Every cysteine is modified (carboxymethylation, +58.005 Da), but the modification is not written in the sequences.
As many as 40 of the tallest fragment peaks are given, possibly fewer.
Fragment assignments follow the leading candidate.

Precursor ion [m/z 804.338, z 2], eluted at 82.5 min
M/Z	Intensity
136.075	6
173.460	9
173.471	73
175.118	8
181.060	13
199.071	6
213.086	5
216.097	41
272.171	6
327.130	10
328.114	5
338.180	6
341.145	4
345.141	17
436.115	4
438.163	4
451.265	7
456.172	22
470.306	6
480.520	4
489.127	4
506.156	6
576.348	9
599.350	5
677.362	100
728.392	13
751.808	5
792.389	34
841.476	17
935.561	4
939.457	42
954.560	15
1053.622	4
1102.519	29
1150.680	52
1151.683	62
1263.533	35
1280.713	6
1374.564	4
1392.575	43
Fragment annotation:
| m/z | ion |
|---|---|
| 175.12 | y1 |
| 338.18 | y2 |
| 451.27 | y3 |
| 677.36 | y5 |
| 792.39 | y6 |
| 939.46 | y7 |
| 1102.52 | y8 |
| 1263.53 | y9 |
| 1392.58 | y10 |
| 216.10 | b2 |
| 345.14 | b3 |
| 506.16 | b4 |
| 1374.56 | y10-18 |
| 751.81 | y11-18^2+ |
| 199.07 | b2-17 |
| 327.13 | b3-18 |
| 328.11 | b3-17 |
| 489.13 | b4-17 |
| 213.09 | int(DP) |
| 136.08 | imm. Y |
Possible identities:
- SQECYFDPELYR - firm, 99%
Mods: only the fixed ones
Chemical formula: C71H98N16O25S
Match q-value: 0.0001
Residues whose order the peaks leave open: S1-Q2, P8-E9

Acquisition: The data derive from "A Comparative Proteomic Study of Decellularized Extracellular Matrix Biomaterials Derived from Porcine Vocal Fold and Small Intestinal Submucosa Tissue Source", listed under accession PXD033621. The sample was obtained from Sus scrofa. Protein cleavage by trypsin. Run on Orbitrap Fusion.